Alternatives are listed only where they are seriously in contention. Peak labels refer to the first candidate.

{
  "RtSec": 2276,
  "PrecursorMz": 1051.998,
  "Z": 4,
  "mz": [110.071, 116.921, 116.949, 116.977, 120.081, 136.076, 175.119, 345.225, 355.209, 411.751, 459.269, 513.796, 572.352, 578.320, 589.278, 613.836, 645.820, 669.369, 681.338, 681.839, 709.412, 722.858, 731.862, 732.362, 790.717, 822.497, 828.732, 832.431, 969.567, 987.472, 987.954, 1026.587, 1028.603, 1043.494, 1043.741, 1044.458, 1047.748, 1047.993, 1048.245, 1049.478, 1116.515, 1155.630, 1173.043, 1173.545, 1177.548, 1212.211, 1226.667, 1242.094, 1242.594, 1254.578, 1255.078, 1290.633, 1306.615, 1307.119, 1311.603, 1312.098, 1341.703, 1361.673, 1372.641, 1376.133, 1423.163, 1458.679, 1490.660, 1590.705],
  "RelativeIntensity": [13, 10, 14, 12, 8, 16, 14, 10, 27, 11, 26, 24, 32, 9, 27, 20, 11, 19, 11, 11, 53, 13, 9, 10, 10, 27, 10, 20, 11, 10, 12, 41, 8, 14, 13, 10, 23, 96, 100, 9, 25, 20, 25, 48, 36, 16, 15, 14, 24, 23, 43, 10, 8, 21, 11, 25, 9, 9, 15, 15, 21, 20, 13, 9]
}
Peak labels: 175.119 is y1 +R, 345.225 is y3 +GL, 459.269 is y4 +N, 572.352 is y5 +L, 709.412 is y6 +H, 355.209 is y6^2, 822.497 is y7 +I, 411.751 is y7^2, 969.567 is y8 +F, 1026.587 is y9 +G, 513.796 is y9^2, 1155.630 is y10 +E, 578.320 is y10^2, 1226.667 is y11 +A, 613.836 is y11^2, 1341.703 is y12 +D, 1242.094 is y22^2, 1306.615 is y23^2 +E, 669.369 is b6, 832.431 is b7 +Y, 1177.548 is b10 +SEE, 589.278 is b10^2, 1290.633 is b11 +I, 645.820 is b11^2, 1361.673 is b12 +A, 681.338 is b12^2, 731.862 is b13^2 +T, 1173.043 is b21^2, 1254.578 is b22^2 +Y, 1311.603 is b23^2 +N, 722.858 is b13-H2O^2, 1047.748 is prec-NH3^4, 110.071 is imm(H), 120.081 is imm(F), 136.076 is imm(Y), 681.839 is b12^2 iso1, 732.362 is b13^2 iso1, 1047.993 is prec-NH3^4 iso1, 1048.245 is prec-NH3^4 iso2, 1173.545 is b21^2 iso1, 1242.594 is y22^2 iso1, 1255.078 is b22^2 iso1, 1307.119 is y23^2 iso1, 1312.098 is b23^2 iso1
Match: RSPQSLYSEEIATMEGGHEELYNQNDAEGFIHLNGLR (confidence 0.99)
Chemical formula: C180H274N52O63S | Monoisotopic mass: 4203.9556 Da | Matched intensity: 80% | Backbone bonds with an ion: 22 of 36 | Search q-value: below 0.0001 | Source protein: Argininosuccinate synthase (argG, B2UP27) | Observed mass: 4203.963 Da | Residues whose order the peaks leave open: R1-L6, S8-E10, G16-L21, Q24-N25, G35-L36

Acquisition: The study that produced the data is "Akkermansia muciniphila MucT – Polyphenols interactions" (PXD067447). organism=Akkermansia muciniphila ATCC BAA-835. Conditions of this sample: strain: MucT (ATCC BAA-835); material: cells; medium: basal medium; treatment: vehicle control; time: 12 h. Cleaved with trypsin. The instrument was Orbitrap Exploris 480, and the fragmentation method was HCD.